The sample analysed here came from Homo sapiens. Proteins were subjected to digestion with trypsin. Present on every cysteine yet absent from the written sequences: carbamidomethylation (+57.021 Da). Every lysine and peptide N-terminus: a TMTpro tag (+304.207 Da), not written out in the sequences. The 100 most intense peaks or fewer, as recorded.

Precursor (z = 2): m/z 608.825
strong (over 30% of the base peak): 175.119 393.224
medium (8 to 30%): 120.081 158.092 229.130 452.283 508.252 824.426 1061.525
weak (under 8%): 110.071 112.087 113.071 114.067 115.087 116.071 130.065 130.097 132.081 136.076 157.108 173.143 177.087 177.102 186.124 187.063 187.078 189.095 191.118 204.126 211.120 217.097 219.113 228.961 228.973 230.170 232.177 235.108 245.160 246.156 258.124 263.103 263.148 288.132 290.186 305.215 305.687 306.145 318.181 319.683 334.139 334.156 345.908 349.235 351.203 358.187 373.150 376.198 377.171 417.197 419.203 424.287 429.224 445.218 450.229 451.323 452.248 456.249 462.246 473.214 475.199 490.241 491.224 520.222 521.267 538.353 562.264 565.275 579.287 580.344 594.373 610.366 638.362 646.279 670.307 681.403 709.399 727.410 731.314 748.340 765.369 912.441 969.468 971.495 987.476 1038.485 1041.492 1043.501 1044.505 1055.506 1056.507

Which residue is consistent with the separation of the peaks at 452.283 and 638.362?
Peak-to-peak difference 186.079; matches tryptophan (W), residue mass 186.079.

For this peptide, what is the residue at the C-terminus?
Residue: arginine (R).

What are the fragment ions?
y1 +R 175.119
y2 +A 246.156
y3 +F 393.224
y4 +N[Deamidated] 508.252
y5 +A 579.287
y6 +W 765.369
b1 +F 452.283
b2 +W 638.362
b3 +A 709.399
b4 +N[Deamidated] 824.426
b5 +F 971.495
y1-H2O 157.108
y1-NH3 158.092
y2-NH3 229.130
y3-NH3 376.198
y4-H2O 490.241
y4-NH3 491.224
y5-NH3 562.264
y6-NH3 748.340
a1 424.287
a3 681.403
internal-FA-CO 191.118
internal-FA 219.113
internal-N[Deamidated]F-CO 235.108
internal-WA 258.124
internal-N[Deamidated]F 263.103
internal-AN[Deamidated]F 334.139
internal-WAN[Deamidated] 373.150
internal-WAN[Deamidated]F 520.222
immonium R-NH3 112.087
immonium F 120.081
whole tag 305.215

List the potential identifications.
FWAN[Deamidated]FAR
Est. probability: 99%

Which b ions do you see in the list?
b1, b2, b3, b4 and b5.